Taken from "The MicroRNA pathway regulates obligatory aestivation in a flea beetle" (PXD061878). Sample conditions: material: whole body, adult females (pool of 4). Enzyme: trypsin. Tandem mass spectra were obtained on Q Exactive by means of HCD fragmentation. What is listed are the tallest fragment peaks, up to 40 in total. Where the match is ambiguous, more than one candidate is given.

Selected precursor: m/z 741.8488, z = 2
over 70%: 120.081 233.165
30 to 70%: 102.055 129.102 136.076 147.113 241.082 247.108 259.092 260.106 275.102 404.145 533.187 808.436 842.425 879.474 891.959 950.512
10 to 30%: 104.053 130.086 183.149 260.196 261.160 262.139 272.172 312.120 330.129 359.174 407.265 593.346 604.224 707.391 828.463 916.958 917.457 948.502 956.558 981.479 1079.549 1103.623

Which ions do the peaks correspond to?
Imm-E (102.055), Imm-F (120.081), y1-H2O (129.102), y1-NH3 (130.086), Imm-Y (136.076), y1 (147.113), internal FI-CO (233.165), internal EE-H2O (241.082), a2 (247.108), internal EE (259.092), y2 (260.196), internal FI (261.160), b2 (275.102), internal EEA-H2O (312.120), internal EEA (330.129), b3 (404.145), y3 (407.265), b4 (533.187), y4 (593.346), b5 (604.224), y5 (707.391), y6 (808.436), y7 (879.474), y8 (950.512), y9 (1079.549)

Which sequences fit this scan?
[Gln->pyro-Glu]-QYEEAATNWFIK
Estimated confidence: 0.99

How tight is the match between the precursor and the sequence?
The theoretical value, m/z 741.8486, yields a relative error of +0.2 ppm.

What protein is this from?
NADH dehydrogenase [ubiquinone] 1 beta subcomplex subunit 10 (PSYICH_LOCUS9742, A0A9P0D1Q4), residues 111 to 122.

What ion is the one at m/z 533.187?
m/z 533.187 = b4; the first 4 residues (QYEE), charge 1+.